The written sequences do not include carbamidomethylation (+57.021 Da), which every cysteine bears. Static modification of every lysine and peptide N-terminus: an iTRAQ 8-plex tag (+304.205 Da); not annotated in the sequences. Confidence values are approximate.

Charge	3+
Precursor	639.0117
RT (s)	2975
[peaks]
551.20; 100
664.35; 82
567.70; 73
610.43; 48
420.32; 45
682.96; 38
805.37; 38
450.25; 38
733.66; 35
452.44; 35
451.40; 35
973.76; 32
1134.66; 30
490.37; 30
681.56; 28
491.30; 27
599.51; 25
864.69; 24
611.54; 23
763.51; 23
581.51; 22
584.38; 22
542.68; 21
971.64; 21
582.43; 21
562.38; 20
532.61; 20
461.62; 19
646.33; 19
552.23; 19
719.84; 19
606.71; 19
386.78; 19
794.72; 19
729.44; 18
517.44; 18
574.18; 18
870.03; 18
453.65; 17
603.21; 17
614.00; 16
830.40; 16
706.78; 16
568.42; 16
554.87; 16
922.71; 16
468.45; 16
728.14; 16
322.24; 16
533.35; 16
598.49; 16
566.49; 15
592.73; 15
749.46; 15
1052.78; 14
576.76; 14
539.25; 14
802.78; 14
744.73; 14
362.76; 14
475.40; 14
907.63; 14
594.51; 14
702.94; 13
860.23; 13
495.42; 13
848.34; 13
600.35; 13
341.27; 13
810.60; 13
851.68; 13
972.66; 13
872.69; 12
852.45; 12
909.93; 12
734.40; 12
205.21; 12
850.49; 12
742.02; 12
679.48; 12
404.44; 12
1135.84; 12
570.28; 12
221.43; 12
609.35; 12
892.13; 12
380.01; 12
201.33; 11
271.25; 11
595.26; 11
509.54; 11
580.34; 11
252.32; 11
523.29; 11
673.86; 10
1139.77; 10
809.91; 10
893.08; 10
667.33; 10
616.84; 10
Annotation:
- 322.24: y2
- 450.25: y3
- 468.45: b1
- 551.20: y4
- 552.23: y4 13C
- 664.35: y5
- 681.56: b3
- 682.96: b10++
- 733.66: b11++
- 763.51: y6
- 851.68: b5
- 864.69: y7
- 922.71: b6
Suggested sequence: YNVLGAETVLTQM(+15.99)R
Chance of being right: 0.99
Mods: oxidation on M13 | Chemical formula: C76[13C]7H139N22[15N]O26S | Calculated mass: 1914.0188 Da | Precursor mass error: -2.9 ppm | Intensity explained: 23% | Bond coverage: 10 of 13 | Residues whose order the peaks leave open: N2-V3, L4-G5, M13-R14

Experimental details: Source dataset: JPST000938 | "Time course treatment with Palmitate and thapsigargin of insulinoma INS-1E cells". The specimen is from Rattus rattus. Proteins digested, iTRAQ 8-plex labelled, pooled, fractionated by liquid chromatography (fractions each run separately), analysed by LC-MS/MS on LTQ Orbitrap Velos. enzyme=trypsin. MS/MS on LTQ Orbitrap Velos, fragmentation by CID. Fragment masses are of low resolution, good to about 0.5 m/z.